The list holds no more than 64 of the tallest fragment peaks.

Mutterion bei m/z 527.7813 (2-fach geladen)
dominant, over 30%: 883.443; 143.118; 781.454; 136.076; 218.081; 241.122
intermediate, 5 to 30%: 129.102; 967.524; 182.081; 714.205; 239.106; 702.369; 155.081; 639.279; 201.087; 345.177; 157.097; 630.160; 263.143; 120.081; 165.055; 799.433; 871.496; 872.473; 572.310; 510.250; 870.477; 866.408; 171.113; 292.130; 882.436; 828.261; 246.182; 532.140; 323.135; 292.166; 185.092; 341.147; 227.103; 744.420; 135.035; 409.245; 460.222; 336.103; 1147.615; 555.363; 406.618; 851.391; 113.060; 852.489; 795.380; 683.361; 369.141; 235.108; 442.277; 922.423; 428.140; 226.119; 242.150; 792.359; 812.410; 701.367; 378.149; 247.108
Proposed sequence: SPANIYYKV (0.99)
Mods: none | Molecular formula: C50H75N11O14 | Precursor mass error: -1.4 ppm | Explained intensity: 16% | Bond coverage: 6 of 8 | Measured neutral mass: 1053.548 Da | Residues whose order the peaks leave open: N4-I5, K8-V9
Annotation: imm Y at 136.076, y8 at 967.524, a2 at 157.097, y6 at 799.433, y4 at 572.310, y7 at 870.477, y2 at 246.182, b2 at 185.092, y3 at 409.245, b7-NH3 at 792.359

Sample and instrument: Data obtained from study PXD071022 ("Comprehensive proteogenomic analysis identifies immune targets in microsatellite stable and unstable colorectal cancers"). The sample derives from Homo sapiens. Sample preparation did not include digestion with a protease. What were the spectra measured on? Orbitrap Ascend.